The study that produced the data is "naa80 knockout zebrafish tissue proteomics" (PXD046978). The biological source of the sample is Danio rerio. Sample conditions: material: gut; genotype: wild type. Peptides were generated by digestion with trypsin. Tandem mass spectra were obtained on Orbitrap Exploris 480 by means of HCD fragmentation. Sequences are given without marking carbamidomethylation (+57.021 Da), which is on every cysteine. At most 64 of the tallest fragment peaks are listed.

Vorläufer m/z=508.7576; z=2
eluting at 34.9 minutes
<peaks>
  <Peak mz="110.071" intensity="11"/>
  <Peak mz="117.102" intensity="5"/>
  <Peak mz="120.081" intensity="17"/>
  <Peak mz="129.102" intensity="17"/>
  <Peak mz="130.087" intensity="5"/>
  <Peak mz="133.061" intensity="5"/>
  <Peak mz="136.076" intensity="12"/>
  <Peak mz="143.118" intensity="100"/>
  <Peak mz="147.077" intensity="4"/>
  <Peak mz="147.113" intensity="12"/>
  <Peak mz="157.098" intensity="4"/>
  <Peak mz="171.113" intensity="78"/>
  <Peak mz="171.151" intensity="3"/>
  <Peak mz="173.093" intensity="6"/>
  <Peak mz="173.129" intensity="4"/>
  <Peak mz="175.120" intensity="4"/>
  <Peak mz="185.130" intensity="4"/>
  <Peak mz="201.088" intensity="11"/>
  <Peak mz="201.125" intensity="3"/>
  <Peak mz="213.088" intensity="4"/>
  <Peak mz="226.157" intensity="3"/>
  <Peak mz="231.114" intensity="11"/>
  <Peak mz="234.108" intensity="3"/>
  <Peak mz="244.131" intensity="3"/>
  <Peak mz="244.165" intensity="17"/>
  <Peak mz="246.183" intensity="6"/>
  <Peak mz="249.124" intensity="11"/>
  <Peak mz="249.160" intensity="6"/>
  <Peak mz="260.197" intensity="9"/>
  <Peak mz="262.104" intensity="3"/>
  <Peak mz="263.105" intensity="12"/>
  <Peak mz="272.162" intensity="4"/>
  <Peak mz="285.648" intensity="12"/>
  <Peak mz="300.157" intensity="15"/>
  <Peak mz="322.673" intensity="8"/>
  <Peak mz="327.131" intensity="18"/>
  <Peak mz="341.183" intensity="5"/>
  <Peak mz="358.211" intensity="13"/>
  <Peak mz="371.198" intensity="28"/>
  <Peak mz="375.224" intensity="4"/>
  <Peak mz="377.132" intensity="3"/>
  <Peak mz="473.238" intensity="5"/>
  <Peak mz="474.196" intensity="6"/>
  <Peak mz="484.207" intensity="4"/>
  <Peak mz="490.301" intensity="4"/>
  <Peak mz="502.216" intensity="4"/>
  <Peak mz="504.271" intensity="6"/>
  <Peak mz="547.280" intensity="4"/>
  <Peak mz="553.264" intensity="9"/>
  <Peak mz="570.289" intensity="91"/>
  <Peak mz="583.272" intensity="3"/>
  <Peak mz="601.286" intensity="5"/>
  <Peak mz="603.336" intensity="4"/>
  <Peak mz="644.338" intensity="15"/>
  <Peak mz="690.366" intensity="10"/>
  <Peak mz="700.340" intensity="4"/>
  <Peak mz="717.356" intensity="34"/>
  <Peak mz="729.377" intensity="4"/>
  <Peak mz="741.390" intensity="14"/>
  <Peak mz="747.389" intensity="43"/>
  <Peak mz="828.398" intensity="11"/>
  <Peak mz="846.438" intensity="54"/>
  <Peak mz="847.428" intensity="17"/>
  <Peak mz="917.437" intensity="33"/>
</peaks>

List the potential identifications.
VAEFPDNPK
Match confidence: 0.99

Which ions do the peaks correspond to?
- 147.113: y1
- 244.165: y2
- 358.211: y3
- 473.238: y4
- 570.289: y5
- 285.648: y5(2+)
- 717.356: y6
- 917.437: y8
- 171.113: b2
- 300.157: b3
- 129.102: y1-H2O
- 130.087: y1-NH3
- 226.157: y2-H2O
- 341.183: y3-NH3
- 553.264: y5-NH3
- 828.398: y7-H2O
- 143.118: a2
- 272.162: a3
- 173.093: internal-AE-CO
- 201.088: internal-AE
- 213.088: internal-PD
- 327.131: internal-PDN
- 474.196: internal-FPDN
- 120.081: imm. F